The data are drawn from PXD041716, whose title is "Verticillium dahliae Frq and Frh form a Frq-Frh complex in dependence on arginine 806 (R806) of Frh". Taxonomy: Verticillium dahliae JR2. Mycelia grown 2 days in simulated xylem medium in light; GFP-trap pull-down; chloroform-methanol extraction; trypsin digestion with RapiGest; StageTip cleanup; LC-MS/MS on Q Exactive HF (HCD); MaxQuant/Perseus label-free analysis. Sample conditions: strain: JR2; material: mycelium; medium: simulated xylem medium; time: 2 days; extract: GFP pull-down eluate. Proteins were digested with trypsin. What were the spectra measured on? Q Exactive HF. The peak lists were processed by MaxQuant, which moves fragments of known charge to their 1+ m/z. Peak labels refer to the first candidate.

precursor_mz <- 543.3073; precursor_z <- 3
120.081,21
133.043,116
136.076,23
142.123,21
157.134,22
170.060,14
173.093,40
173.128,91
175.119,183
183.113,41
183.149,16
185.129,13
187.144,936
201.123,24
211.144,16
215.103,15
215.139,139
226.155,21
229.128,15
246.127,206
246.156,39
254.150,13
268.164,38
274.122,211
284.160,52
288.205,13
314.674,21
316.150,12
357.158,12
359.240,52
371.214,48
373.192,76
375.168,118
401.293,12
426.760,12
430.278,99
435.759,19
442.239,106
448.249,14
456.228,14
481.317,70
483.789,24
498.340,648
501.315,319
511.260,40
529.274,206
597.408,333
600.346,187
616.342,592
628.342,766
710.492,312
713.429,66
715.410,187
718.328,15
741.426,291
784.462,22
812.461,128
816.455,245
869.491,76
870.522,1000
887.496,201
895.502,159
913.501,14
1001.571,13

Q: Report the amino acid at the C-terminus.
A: R, arginine.

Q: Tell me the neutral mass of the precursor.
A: Applying (m/z − 1.00728) × 3 yields 1626.900 Da.

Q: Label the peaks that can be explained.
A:
- y1, 175.12
- y2, 246.16
- y3, 359.24
- y4, 430.28
- y5, 501.32
- y6, 616.34
- y7, 715.41
- y8, 816.46
- y9, 887.50
- b4, 442.24
- b5, 529.27
- b6, 628.34
- b6 2+, 314.67
- b7, 741.43
- b7 2+, 371.21
- b8, 812.46
- y2-NH3, 229.13
- y9-H2O, 869.49
- b5-H2O, 511.26
- b9-H2O, 895.50
- b9-H2O 2+, 448.25
- a6, 600.35
- a7, 713.43
- internal IA-CO, 157.13
- internal AT, 173.09
- internal TV-CO, 173.13
- internal TV-H2O, 183.11
- internal IA, 185.13
- internal TV, 201.12
- internal VD, 215.10
- internal TVD, 316.15

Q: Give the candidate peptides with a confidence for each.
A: RAVDSVIATVDAALAR (0.99)

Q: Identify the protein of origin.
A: Large ribosomal subunit protein mL60 (BJF96_g1696, A0A2J8D6B2), residues 36 to 51.

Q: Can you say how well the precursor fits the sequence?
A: The theoretical value, m/z 543.3090, yields a relative error of -3.2 ppm.

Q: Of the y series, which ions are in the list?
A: y1, y2, y3, y4, y5, y6, y7, y8 and y9.

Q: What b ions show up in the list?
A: b4, b5, b6, b7 and b8.